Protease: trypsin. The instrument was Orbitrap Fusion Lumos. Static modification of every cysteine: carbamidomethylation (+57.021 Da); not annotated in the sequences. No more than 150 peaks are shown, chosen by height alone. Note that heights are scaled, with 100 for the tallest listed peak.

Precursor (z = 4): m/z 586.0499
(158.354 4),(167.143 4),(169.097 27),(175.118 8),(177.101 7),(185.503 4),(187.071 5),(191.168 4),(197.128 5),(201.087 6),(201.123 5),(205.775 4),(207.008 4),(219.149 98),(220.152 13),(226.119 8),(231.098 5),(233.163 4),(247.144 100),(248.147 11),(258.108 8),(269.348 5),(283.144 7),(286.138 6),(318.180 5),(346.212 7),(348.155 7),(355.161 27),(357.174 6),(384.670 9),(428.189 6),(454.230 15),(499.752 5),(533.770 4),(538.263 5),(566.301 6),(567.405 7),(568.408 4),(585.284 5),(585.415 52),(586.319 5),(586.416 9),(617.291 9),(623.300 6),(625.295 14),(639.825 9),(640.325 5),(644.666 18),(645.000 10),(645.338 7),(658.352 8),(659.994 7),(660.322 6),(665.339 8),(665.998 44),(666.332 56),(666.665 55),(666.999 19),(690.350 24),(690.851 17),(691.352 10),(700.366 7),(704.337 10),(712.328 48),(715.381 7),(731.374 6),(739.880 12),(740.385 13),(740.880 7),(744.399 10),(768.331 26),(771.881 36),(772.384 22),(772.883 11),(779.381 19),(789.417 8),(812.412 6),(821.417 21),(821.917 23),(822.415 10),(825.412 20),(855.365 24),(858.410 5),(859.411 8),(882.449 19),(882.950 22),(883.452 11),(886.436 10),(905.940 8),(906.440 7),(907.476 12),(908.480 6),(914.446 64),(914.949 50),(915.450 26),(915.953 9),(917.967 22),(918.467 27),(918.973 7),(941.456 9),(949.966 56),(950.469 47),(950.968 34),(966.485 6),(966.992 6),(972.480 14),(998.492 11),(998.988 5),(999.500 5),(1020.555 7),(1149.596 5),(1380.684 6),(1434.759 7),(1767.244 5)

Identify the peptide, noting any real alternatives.
1. VFVPAGEVYTEEIKNSQM[Oxidation]RK, probability 99%

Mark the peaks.
169.10 is internal-PA | 187.07 is internal-GE | 197.13 is internal-VP | 219.15 is a(2)+ | 220.15 is a(2)+ iso1 | 226.12 is internal-PAG | 231.10 is internal-TE | 247.14 is b(2)+ | 248.15 is b(2)+ iso1 | 258.11 is internal-AGE | 286.14 is internal-GEV | 346.21 is b(3)+ | 355.16 is internal-PAGE | 357.17 is internal-AGEV | 454.23 is internal-PAGEV | 499.75 is y(17)++++ | 566.30 is y(9)-H2O++ | 617.29 is internal-PAGEVY | 639.83 is y(10)++ | 640.33 is y(10)++ iso1 | 658.35 is y(11)-CH4SO++ | 665.34 is y(5)+ | 666.00 is y(17)+++ | 666.33 is y(17)+++ iso1 | 666.67 is y(17)+++ iso2 | 667.00 is y(17)+++ iso3 | 690.35 is y(11)++ | 690.85 is y(11)++ iso1 | 691.35 is y(11)++ iso2 | 700.37 is b(7)+ | 715.38 is y(6)-CH4SO+ | 739.88 is y(12)-CH4SO++ | 740.39 is y(12)-CH4SO++ iso1 | 740.88 is y(12)-CH4SO++ iso2 | 771.88 is y(12)++ | 772.38 is y(12)++ iso1 | 772.88 is y(12)++ iso2 | 779.38 is y(6)+ | 789.42 is y(13)-CH4SO++ | 812.41 is y(13)-H2O++ | 821.42 is y(13)++ | 821.92 is y(13)++ iso1 | 822.42 is y(13)++ iso2 | 882.45 is b(16)++ | 882.95 is b(16)++ iso1 | 883.45 is b(16)++ iso2 | 905.94 is y(15)-NH3++ | 906.44 is y(15)-NH3++ iso1 | 907.48 is y(7)+ | 908.48 is y(7)+ iso1 | 914.45 is y(15)++ | 914.95 is y(15)++ iso1 | 915.45 is y(15)++ iso2 | 915.95 is y(15)++ iso3 | 917.97 is y(16)-CH4SO++ | 918.47 is y(16)-CH4SO++ iso1 | 918.97 is y(16)-CH4SO++ iso2 | 941.46 is y(16)-NH3++ | 949.97 is y(16)++ | 950.47 is y(16)++ iso1 | 950.97 is y(16)++ iso2 | 998.49 is y(17)++ | 998.99 is y(17)++ iso1 | 1020.56 is y(8)+ | 1149.60 is y(9)+